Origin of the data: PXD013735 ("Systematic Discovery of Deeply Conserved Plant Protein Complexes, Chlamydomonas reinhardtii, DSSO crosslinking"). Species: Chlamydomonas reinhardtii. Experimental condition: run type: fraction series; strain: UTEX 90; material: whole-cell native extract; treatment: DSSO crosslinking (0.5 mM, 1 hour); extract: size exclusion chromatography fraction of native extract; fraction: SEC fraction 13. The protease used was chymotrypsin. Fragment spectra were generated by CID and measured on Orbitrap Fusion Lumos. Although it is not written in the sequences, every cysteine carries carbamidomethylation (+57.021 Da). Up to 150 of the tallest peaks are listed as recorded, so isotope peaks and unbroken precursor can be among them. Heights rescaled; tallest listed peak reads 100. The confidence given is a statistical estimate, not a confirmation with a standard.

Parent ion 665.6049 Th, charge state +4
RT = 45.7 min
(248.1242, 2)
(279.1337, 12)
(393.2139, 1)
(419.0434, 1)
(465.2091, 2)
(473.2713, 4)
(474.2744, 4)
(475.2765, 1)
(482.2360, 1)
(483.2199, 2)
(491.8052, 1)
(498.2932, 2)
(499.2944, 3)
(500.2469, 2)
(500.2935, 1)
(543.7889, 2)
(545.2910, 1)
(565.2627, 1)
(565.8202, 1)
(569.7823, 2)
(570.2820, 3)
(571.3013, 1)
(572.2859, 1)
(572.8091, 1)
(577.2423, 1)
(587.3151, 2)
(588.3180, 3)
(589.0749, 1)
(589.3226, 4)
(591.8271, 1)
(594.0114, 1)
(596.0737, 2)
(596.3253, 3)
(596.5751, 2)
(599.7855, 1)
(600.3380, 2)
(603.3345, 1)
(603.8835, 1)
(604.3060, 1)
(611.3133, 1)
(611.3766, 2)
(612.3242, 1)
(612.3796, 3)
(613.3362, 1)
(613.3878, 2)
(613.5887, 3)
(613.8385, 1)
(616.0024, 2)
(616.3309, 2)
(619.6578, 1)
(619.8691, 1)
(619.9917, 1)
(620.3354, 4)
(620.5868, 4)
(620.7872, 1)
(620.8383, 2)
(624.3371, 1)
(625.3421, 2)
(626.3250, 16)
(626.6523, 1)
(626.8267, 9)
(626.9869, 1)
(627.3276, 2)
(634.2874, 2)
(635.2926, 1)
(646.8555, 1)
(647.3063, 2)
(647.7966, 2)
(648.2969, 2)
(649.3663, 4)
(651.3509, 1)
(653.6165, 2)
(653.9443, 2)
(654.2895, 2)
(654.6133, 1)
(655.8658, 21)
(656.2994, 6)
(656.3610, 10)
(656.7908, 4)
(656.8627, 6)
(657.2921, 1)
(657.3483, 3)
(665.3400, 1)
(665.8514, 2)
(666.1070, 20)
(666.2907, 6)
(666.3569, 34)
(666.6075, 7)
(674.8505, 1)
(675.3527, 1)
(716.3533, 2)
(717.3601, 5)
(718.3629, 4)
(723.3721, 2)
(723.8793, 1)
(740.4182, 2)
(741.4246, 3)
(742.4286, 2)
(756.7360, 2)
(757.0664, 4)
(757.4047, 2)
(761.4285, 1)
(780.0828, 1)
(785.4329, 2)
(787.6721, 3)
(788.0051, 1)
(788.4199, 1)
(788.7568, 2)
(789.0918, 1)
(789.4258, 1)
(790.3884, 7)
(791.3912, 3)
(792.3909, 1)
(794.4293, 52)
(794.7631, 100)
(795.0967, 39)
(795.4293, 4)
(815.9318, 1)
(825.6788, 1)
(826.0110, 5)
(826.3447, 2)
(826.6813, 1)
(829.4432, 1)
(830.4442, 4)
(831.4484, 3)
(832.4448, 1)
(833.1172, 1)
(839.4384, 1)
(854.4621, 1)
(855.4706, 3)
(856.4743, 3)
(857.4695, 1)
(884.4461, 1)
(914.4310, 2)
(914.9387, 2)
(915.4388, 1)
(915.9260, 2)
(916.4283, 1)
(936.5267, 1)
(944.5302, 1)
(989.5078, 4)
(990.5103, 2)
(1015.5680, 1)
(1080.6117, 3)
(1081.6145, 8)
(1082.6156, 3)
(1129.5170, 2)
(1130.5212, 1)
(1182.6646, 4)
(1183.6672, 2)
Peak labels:
279.1337 y2 +PY
989.5078 y8
761.4285 y13^2+
612.3242 y22^4+
569.7823 b11^2+
626.3250 b12^2+ +L
674.8505 b13^2+ +P
723.3721 b14^2+ +P
619.6578 b18^3+
756.7360 b21^3+ +KPW
794.4293 b22^3+ +L
611.3133 internal PDREL
570.2820 b11^2+ 13C
619.9917 b18^3+ 13C
626.8267 b12^2+ 13C
627.3276 b12^2+ 13C2
675.3527 b13^2+ 13C
723.8793 b14^2+ 13C
757.0664 b21^3+ 13C
757.4047 b21^3+ 13C2
794.7631 b22^3+ 13C
795.0967 b22^3+ 13C2
795.4293 b22^3+ 13C3
990.5103 y8 13C
Suggested sequence: RGATPGTPDRELPPPKGEKPWLPY
ID confidence: fairly high
Alternative assignments: n/a
Modifications: none
Molecular formula: C122H187N33O34
Calculated monoisotopic mass: 2658.3918 Da
Share of listed intensity explained: 43%
Bond coverage: 9 of 23
Protein: Lipoxygenase (CHLRE_12g512300v5, A0A2K3D2I6)
Taxon: Chlamydomonas reinhardtii
Peptide ends: one end was not made by the enzyme
Residues whose order the peaks leave open: R1-G2, A3-E11, P15-K16, G17-E18, K19-W21, P23-Y24